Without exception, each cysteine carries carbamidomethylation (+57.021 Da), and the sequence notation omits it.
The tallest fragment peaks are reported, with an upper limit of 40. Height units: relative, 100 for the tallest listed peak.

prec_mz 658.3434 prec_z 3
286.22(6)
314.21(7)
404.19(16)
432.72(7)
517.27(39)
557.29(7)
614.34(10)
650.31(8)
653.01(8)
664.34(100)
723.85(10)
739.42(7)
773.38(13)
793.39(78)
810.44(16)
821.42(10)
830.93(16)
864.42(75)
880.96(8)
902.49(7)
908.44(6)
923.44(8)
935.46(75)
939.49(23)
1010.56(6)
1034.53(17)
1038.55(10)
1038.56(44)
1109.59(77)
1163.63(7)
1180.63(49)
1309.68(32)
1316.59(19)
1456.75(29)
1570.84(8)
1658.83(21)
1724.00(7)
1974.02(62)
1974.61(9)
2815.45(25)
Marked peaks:
| m/z | ion |
|---|---|
| 404.19 | y3 +NDR |
| 517.27 | y4 +L |
| 664.34 | y5 +F |
| 793.39 | y6 +E |
| 864.42 | y7 +A |
| 432.72 | y7^2 |
| 935.46 | y8 +A |
| 1034.53 | y9 +V |
| 773.38 | y13^2 |
| 739.42 | b6 |
| 810.44 | b7 +A |
| 939.49 | b8 +E |
| 1038.55 | b9 +V |
| 1109.59 | b10 +A |
| 1180.63 | b11 +A |
| 1309.68 | b12 +E |
| 1456.75 | b13 +F |
| 1010.56 | a9 |
Putative IDs:
1. DVGRPK[hydroxyisobutyryl]AEVAAEFLNDR, probability 90%
Elemental formula: C85H137N25O29
Calculated mass: 1972.0014 Da
Mass error: +3.5 ppm
Observed mass: 1972.008 Da
Stretches of unproven order: D1-R4, P5-K6, N15-R17

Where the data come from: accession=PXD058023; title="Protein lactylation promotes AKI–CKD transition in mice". The origin of the sample is Mus musculus. The sample: material: kidney. The peptides come from proteins digested with trypsin. The measurements were made on timsTOF Pro. The peak lists were processed by MaxQuant, which moves fragments of known charge to their 1+ m/z.